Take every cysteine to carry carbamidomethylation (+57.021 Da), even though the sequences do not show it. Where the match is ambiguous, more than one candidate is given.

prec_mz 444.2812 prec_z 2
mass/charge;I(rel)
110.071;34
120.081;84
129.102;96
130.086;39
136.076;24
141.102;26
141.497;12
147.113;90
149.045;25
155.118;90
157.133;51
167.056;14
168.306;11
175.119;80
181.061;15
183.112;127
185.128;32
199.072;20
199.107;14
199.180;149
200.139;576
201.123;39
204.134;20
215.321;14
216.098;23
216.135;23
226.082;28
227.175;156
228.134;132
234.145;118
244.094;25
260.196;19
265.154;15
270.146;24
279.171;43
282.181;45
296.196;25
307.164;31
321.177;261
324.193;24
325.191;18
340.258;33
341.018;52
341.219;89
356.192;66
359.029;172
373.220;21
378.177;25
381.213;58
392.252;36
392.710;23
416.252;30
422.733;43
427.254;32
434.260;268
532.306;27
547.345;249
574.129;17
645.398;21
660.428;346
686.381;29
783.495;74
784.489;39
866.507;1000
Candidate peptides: {"NLLILSSK": "99%"}
Precursor error: -1.0 ppm
Explained intensity: 52%
Measured neutral mass: 886.548 Da
Order not fixed by the main ion series: N1-L2
Fragment matches: 147.113 [y1] | 234.145 [y2] | 321.177 [y3] | 434.260 [y4] | 547.345 [y5] | 660.428 [y6] | 228.134 [b2] | 341.219 [b3] | 129.102 [y1-H2O] | 130.086 [y1-NH3] | 216.135 [y2-H2O] | 416.252 [y4-H2O] | 324.193 [b3-NH3] | 200.139 [a2] | 183.112 [int LS-H2O] | 199.180 [int LL-CO] | 201.123 [int LS] | 227.175 [int LL] | 340.258 [int LLI]

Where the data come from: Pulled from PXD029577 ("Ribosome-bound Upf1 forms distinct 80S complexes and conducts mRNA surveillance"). In terms of species, the sample is from Saccharomyces cerevisiae. Conditions of this sample: method: Orbitrap Fusion Lumos, C-terminal FLAG tag dataset. The peptides come from proteins digested with trypsin.